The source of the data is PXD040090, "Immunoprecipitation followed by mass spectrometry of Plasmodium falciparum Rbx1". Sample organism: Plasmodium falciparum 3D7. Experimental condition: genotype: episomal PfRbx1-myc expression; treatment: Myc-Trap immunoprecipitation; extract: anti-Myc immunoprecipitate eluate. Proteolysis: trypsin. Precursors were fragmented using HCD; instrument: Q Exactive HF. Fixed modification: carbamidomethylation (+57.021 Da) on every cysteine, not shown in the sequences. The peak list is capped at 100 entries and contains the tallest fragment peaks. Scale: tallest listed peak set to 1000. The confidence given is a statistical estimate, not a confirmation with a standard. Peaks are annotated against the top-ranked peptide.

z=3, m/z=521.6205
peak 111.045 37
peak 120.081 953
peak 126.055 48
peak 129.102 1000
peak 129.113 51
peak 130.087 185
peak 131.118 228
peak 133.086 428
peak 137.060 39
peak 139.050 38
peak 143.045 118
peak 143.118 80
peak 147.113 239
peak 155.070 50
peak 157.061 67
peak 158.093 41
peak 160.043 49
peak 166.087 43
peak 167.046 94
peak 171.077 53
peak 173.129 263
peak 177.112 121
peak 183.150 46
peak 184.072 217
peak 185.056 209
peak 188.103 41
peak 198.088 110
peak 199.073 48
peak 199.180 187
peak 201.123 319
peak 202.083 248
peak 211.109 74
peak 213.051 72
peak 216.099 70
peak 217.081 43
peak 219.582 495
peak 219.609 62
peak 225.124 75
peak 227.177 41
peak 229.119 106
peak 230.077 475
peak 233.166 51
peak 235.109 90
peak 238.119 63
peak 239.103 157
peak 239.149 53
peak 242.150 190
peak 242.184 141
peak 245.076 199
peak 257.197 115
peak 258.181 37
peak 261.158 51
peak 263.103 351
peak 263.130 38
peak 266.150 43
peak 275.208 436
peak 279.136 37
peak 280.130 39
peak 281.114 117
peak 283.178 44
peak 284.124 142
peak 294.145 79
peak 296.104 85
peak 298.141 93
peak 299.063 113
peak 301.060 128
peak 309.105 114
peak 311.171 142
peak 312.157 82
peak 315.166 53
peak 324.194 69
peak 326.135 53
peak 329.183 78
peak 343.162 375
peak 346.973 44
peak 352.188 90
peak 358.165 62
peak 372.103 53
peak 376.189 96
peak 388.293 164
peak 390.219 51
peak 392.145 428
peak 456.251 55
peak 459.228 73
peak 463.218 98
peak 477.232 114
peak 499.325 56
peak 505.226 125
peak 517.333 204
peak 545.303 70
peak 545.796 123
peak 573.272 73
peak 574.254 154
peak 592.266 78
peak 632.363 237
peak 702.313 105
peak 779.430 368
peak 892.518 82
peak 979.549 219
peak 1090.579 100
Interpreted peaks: F immonium at 120.081, y1-H2O at 129.102, y1-NH3 at 130.087, y1 at 147.113, a2 at 202.083, b2-NH3 at 213.051, b2 at 230.077, y2-H2O at 257.197, y2-NH3 at 258.181, y2 at 275.208, int. LQS-H2O at 311.171, a3 at 315.166, b3-NH3 at 326.135, int. LQS at 329.183, b3 at 343.162, int. LFD at 376.189, y3 at 388.293, y6++ at 390.219, int. FDE at 392.145, b4 at 456.251, int. SLFD at 463.218, y4-H2O at 499.325, int. LFDE at 505.226, y4 at 517.333, y9-H2O++ at 545.303, y9-NH3++ at 545.796, y5 at 632.363, y6 at 779.430, y7 at 892.518, y8 at 979.549, y9-NH3 at 1090.579
Matches:
  NDLLQSLFDEIKK (99%)
Modifications: none; Calculated mass: 1561.8352 Da; Precursor error: +2.9 ppm; Matched intensity: 48%; Protein: 26S proteasome regulatory subunit RPN7, putative (PF3D7_1129200, Q8II71); Position in protein: 39-51; Neutral mass: 1561.840 Da; Order taken from the database: N1-D2